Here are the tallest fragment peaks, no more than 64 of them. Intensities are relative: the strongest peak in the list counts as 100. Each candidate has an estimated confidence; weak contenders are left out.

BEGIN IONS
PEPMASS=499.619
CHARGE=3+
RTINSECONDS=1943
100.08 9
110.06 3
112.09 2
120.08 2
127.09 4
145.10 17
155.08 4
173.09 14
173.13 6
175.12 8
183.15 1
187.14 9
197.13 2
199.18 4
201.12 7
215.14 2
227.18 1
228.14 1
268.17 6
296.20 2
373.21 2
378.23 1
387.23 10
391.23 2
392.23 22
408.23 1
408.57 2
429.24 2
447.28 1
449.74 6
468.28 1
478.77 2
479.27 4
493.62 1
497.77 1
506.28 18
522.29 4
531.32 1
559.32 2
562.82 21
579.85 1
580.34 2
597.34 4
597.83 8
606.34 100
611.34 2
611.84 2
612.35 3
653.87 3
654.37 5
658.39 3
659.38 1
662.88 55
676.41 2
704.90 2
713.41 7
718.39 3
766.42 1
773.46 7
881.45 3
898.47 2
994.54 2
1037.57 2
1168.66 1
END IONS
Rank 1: ATISLLDMIAHRR (prob. 99%)
PTMs: none | Formula: C64H113N21O18S | Calculated mass: 1495.8293 Da | Matched intensity: 81% | Backbone bonds with an ion: 9 of 12 | Protein match: Aldehyde:ferredoxin oxidoreductase (SAMN02745219_01158, A0A1M6EA87) | Measured neutral mass: 1495.835 Da | Residues whose order the peaks leave open: M8-A10, H11-R12
Ion assignments: imm(R-NH3) (112.09); a2 (145.10); b2-H2O (155.08); b2 (173.09); int. IS-CO (173.13); y1 (175.12); int. TI-CO (187.14); int. TI-H2O (197.13); int. LL-CO (199.18); int. IS (201.12); int. TI (215.14); int. LL (227.18); b3-H2O (268.17); b4 (373.21); y6²⁺ (392.23); int. SLLD (429.24); y7²⁺ (449.74); y3 (468.28); parent-H2O³⁺ (493.62); y8-NH3²⁺ (497.77); y8²⁺ (506.28); y4-NH3 (522.29); y9²⁺ (562.82); y10-H2O²⁺ (597.34); y10-NH3²⁺ (597.83); y10²⁺ (606.34); y11-H2O²⁺ (653.87); y11-NH3²⁺ (654.37); y11²⁺ (662.88); y12²⁺ (713.41); y6-NH3 (766.42); y7-NH3 (881.45); y7 (898.47)

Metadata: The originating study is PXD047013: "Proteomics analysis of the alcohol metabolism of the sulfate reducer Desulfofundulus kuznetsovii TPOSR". Derived from Desulfofundulus sp. TPOSR. The sample: strain: TPOSR (DSM 110707); genome: GCF_011393055.1; material: cells; treatment: lactate (20 mM) as electron donor; time: mid-exponential phase. The digestion used trypsin. Acquired on Orbitrap Exploris 480 with HCD.